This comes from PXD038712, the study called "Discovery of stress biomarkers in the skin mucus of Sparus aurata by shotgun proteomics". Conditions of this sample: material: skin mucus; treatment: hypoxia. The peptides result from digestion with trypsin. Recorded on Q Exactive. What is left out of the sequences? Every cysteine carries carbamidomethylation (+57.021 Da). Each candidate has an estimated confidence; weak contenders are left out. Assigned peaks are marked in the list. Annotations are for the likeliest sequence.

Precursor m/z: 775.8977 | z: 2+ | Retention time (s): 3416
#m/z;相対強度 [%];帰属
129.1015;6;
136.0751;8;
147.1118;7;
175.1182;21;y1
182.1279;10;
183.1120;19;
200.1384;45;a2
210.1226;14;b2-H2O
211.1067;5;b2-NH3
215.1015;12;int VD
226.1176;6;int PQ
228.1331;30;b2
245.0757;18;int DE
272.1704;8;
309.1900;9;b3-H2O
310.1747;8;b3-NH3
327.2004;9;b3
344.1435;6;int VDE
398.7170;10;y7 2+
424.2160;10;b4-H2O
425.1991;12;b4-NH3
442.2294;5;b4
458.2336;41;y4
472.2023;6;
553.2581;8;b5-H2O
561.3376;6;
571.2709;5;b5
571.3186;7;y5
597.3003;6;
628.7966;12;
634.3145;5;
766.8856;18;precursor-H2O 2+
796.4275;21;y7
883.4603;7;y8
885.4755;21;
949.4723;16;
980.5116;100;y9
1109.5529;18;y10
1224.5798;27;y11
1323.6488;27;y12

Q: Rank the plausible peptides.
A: QVVDEPSPQLPADR
Match probability: 99%

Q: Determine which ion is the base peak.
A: The peak at m/z 980.5116 is y9: the last 9 residues (PSPQLPADR), charge 1+.

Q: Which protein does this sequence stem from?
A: mitogen-activated protein kinase kinase (MAP2K6, A0A671YP87), residues 271 to 284.

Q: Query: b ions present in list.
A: b2, b3, b4 and b5.